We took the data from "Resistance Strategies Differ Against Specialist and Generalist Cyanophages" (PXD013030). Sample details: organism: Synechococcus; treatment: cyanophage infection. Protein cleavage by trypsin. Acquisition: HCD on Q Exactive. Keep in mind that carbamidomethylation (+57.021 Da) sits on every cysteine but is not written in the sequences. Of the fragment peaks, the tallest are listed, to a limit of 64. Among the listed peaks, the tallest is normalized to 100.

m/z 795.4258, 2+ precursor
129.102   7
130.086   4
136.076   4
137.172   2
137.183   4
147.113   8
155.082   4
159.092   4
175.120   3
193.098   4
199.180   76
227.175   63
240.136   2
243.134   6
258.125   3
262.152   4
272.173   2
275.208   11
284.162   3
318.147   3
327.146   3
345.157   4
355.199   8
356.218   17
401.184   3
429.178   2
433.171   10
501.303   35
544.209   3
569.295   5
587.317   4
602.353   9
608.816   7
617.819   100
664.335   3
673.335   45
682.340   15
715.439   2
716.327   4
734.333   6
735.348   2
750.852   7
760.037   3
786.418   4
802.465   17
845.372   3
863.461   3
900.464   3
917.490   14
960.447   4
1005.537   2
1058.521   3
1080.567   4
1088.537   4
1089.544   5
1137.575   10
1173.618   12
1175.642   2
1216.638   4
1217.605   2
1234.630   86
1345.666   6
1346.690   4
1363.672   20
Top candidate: LIEPGYDSLTPEKK (prob. 99%)
Mods: none
Chemical formula: C72H116N16O24
Precursor mass error: +1.4 ppm
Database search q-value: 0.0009
Residues whose order the peaks leave open: G5-Y6, P11-E12
Fragment ions:
m/z 129.102: y1-H2O
m/z 130.086: y1-NH3
m/z 136.076: Y immonium
m/z 147.113: y1
m/z 155.082: internal-PG
m/z 199.180: a2
m/z 227.175: b2
m/z 243.134: internal-IE
m/z 275.208: y2
m/z 318.147: internal-PGY
m/z 355.199: internal-PEK
m/z 356.218: b3
m/z 433.171: internal-PGYD
m/z 501.303: y4
m/z 569.295: y10^2
m/z 602.353: y5
m/z 608.816: y11-H2O^2
m/z 617.819: y11^2
m/z 673.335: y12-H2O^2
m/z 682.340: y12^2
m/z 715.439: y6
m/z 786.418: prec-H2O^2
m/z 802.465: y7
m/z 900.464: y8-NH3
m/z 917.490: y8
m/z 1089.544: b10
m/z 1137.575: y10
m/z 1217.605: y11-NH3
m/z 1234.630: y11
m/z 1345.666: y12-H2O
m/z 1363.672: y12